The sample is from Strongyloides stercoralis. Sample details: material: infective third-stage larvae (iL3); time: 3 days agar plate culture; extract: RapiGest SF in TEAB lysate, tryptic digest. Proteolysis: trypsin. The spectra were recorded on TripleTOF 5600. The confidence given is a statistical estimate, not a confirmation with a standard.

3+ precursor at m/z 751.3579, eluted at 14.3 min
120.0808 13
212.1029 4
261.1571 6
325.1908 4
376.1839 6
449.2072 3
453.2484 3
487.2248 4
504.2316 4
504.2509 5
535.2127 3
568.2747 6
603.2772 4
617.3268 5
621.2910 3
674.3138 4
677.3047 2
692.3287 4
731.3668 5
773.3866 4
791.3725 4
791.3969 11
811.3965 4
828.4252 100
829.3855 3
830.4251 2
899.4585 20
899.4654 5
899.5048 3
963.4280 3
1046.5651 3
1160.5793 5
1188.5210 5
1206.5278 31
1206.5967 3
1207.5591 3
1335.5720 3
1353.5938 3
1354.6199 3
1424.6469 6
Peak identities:
261.1571,y2
376.1839,y3
504.2509,y4
617.3268,y5
731.3668,y6
828.4252,y7
899.4585,y8
1160.5793,y11
449.2072,b4
621.2910,b6
692.3287,b7
791.3969,b8
963.4280,b10
1206.5278,b13
1353.5938,b14
1424.6469,b15
811.3965,y7-NH3
603.2772,b6-H2O
674.3138,b7-H2O
773.3866,b8-H2O
1188.5210,b13-H2O
1335.5720,b14-H2O
212.1029,int. PN
325.1908,int. PNI
453.2484,int. PNIQ
568.2747,int. PNIQD
120.0808,imm(F)
Match: YGLDATAVGDEGGFAPNIQDNK
Conf.: secure, 99%
Alternative assignments: -
Elemental formula: C97H146N26O36; Precursor error: +5.6 ppm; Share of listed intensity explained: 86%; Bond coverage: 14 of 21; Source protein: Enolase (A0A0K0EI07); Residues: 200-221; Observed mass: 2251.052 Da; Stretches of unproven order: Y1-D4, A5-T6, G9-D10, N21-K22